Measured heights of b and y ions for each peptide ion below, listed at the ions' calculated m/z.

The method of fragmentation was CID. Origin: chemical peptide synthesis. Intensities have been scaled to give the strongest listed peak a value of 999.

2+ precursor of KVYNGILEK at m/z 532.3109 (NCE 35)
#1 m=228.171;h=80 <b2>
#2 m=253.142;h=10 <b4 2+>
#3 m=276.155;h=100 <y2>
#4 m=389.239;h=120 <y3>
#5 m=391.234;h=40 <b3>
#6 m=394.737;h=30 <b7 2+>
#7 m=418.729;h=100 <y7 2+>
#8 m=459.258;h=90 <b8 2+>
#9 m=468.263;h=210 <y8 2+>
#10 m=502.324;h=110 <y4>
#11 m=505.277;h=589 <b4>
#12 m=559.345;h=130 <y5>
#13 m=562.298;h=60 <b5>
#14 m=673.388;h=140 <y6>
#15 m=675.382;h=100 <b6>
#16 m=788.466;h=200 <b7>
#17 m=836.451;h=999 <y7>
#18 m=917.509;h=330 <b8>
#19 m=935.520;h=679 <y8>

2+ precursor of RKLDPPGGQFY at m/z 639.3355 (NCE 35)
#1 m=329.150;h=120 <y2>
#2 m=398.287;h=20 <b3>
#3 m=457.208;h=60 <y3>
#4 m=475.264;h=70 <b9 2+>
#5 m=513.314;h=999 <b4>
#6 m=514.230;h=180 <y4>
#7 m=548.799;h=330 <b10 2+>
#8 m=610.367;h=20 <b5>
#9 m=668.304;h=20 <y6>
#10 m=707.420;h=10 <b6>
#11 m=764.441;h=20 <b7>
#12 m=765.357;h=859 <y7>
#13 m=821.463;h=30 <b8>
#14 m=880.384;h=20 <y8>
#15 m=949.521;h=70 <b9>
#16 m=1096.590;h=10 <b10>

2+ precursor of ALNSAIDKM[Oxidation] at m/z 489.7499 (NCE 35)
#1 m=166.053;h=130 <y1>
#2 m=185.128;h=230 <b2>
#3 m=294.148;h=200 <y2>
#4 m=297.152;h=10 <y5 2+>
#5 m=299.171;h=130 <b3>
#6 m=386.203;h=140 <b4>
#7 m=397.689;h=310 <y7 2+>
#8 m=409.175;h=440 <y3>
#9 m=454.231;h=80 <y8 2+>
#10 m=457.241;h=589 <b5>
#11 m=522.259;h=999 <y4>
#12 m=570.325;h=210 <b6>
#13 m=593.296;h=370 <y5>
#14 m=680.328;h=420 <y6>
#15 m=685.352;h=160 <b7>
#16 m=794.371;h=749 <y7>
#17 m=813.446;h=270 <b8>

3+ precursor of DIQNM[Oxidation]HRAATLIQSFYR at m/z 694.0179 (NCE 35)
#1 m=229.118;h=37 <b2>
#2 m=243.129;h=25 <y3 2+>
#3 m=286.645;h=25 <y4 2+>
#4 m=338.182;h=37 <y2>
#5 m=350.674;h=25 <y5 2+>
#6 m=357.177;h=50 <b3>
#7 m=378.161;h=25 <b6 2+>
#8 m=407.216;h=50 <y6 2+>
#9 m=456.211;h=200 <b7 2+>
#10 m=463.758;h=25 <y7 2+>
#11 m=471.220;h=50 <b4>
#12 m=485.251;h=125 <y3>
#13 m=491.730;h=225 <b8 2+>
#14 m=514.282;h=12 <y8 2+>
#15 m=527.248;h=425 <b9 2+>
#16 m=549.801;h=25 <y9 2+>
#17 m=572.283;h=412 <y4>
#18 m=577.772;h=400 <b10 2+>
#19 m=585.319;h=50 <y10 2+>
#20 m=618.255;h=325 <b5>
#21 m=634.314;h=674 <b11 2+>
#22 m=663.370;h=275 <y11 2+>
#23 m=700.341;h=462 <y5>
#24 m=731.899;h=362 <y12 2+>
#25 m=755.314;h=400 <b6>
#26 m=798.402;h=50 <b14 2+>
#27 m=805.417;h=162 <y13 2+>
#28 m=813.425;h=649 <y6>
#29 m=862.438;h=737 <y14 2+>
#30 m=871.936;h=37 <b15 2+>
#31 m=926.509;h=999 <y7>
#32 m=953.467;h=125 <b16 2+>
#33 m=982.452;h=25 <b8>
#34 m=1027.557;h=312 <y8>
#35 m=1053.489;h=25 <b9>
#36 m=1098.594;h=125 <y9>
#37 m=1154.537;h=12 <b10>
#38 m=1169.631;h=100 <y10>